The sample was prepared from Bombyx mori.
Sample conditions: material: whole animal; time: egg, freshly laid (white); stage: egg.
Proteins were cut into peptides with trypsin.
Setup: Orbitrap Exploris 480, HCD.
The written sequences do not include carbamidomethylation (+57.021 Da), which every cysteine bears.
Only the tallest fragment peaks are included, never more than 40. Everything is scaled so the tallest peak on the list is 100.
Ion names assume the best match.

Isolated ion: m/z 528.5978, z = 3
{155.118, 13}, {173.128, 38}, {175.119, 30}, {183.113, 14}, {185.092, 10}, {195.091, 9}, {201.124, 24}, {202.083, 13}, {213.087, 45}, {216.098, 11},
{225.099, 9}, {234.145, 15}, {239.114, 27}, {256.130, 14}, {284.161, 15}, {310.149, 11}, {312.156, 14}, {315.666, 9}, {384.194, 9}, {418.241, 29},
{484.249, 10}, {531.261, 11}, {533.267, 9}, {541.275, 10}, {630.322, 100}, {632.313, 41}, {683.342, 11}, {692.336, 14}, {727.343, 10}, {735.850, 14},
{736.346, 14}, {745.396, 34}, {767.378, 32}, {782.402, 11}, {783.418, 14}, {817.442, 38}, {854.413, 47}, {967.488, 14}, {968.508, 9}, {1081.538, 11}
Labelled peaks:
a2: 173.128
y1: 175.119
b2-H2O: 183.113
int(PD-CO): 185.092
b2: 201.124
int(SN): 202.083
int(PD): 213.087
int(NT): 216.098
int(SH): 225.099
y6(2+): 315.666
y7(2+): 384.194
y4: 418.241
y9(2+): 484.249
y5: 533.267
y10(2+): 541.275
y6: 630.322
y13(2+): 692.336
y14-NH3(2+): 727.343
y14(2+): 735.850
y14(2+) M+1: 736.346
y7: 767.378
y8: 854.413
y9: 967.488
y10: 1081.538
Rank 1: LSSNTNLSHPDATAR - 0.99
Modifications: none; Formula: C64H106N22O25; Monoisotopic mass: 1582.7699 Da; Mass error: +1.0 ppm; Backbone bonds with an ion: 10 of 14; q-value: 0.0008; Neutral mass: 1582.772 Da